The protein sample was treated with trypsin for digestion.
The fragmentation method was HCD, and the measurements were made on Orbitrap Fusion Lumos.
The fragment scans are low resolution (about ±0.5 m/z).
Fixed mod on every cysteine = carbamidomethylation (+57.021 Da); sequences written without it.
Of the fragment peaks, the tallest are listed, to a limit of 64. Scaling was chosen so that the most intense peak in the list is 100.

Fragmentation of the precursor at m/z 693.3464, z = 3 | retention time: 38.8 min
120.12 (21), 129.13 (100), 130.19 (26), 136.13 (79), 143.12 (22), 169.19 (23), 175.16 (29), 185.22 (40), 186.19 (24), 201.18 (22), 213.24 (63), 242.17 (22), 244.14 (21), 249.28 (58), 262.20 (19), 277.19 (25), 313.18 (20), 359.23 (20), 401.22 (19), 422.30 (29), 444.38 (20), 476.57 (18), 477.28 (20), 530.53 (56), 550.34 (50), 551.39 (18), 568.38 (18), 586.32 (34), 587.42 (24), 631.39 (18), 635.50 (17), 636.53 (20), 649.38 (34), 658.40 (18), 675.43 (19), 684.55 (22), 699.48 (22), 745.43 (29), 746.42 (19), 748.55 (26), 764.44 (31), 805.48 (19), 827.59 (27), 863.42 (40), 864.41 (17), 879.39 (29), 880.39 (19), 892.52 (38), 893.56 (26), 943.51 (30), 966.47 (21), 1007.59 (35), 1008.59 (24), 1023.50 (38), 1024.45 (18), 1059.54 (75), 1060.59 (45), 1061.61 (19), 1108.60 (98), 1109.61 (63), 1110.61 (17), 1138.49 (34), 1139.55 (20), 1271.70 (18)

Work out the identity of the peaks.
y4 550.34
y9 1023.50
y5 649.38
y10 1138.49
b6 586.32
y6 764.44
b19-H2O^2 943.51
y7 879.39
y1 175.16
y3 422.30
b9 827.59
b2-NH3 169.19
b3^2 143.12
b7 699.48
b5^2 or y2-H2O 244.14
y8 966.47
y10+i 1139.55
y2 262.20
y7+i 880.39
y9+i 1024.45
y5-H2O 631.39
b6-H2O 568.38
y4+i 551.39

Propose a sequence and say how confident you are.
GKVTTVIAGLDGSDDVQCSR, high, 99%

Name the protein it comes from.
DJ-1/PfpI domain-containing protein (A0A913WWW5), residues 31 to 50.